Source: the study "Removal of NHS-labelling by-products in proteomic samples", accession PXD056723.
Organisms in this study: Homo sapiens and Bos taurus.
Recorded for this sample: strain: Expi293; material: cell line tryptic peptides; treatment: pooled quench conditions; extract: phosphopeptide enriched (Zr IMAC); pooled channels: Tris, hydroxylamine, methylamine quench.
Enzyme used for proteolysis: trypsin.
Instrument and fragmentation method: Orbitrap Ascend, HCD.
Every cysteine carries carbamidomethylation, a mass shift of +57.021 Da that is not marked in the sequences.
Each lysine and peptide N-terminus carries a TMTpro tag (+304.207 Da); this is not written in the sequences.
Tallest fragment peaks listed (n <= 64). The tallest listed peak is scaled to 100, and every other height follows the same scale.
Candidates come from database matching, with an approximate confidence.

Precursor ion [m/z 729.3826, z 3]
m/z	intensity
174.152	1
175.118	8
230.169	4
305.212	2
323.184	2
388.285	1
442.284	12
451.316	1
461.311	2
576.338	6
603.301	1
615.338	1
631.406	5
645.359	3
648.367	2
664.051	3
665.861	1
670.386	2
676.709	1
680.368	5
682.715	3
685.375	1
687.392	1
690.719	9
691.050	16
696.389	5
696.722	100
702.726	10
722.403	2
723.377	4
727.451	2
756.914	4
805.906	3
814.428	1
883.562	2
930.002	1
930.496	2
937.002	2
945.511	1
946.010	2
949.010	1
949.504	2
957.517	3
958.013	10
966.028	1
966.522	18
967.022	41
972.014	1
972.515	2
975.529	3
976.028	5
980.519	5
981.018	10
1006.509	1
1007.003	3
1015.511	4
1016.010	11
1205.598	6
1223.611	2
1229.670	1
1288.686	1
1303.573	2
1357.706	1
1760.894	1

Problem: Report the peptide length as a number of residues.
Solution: Its length is 13 residues.

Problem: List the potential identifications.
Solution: RDS(+79.97)LTGSSDLYKR
Posterior probability: 0.99

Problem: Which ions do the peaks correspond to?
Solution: y1 = 175.12, y4 = 883.56, y4(2+) = 442.28, y8 = 1229.67, y8(2+) = 615.34, y9(2+) = 665.86, y10(2+) = 722.40, y11(2+) = 805.91, b1 = 461.31, b2 = 576.34, b9 = 1303.57, b12(2+) = 1006.51, y11-H3PO4(2+) = 756.91, y12-H3PO4(2+) = 814.43, b3-H3PO4 = 645.36, b3-H3PO4(2+) = 323.18, b9-H3PO4 = 1205.60, b9-H3PO4(2+) = 603.30, b12-H3PO4(2+) = 957.52, precursor-H3PO4(3+) = 696.72, precursor-H2O(3+) = 723.38, tag ion = 305.21, b12(2+) 13C = 1007.00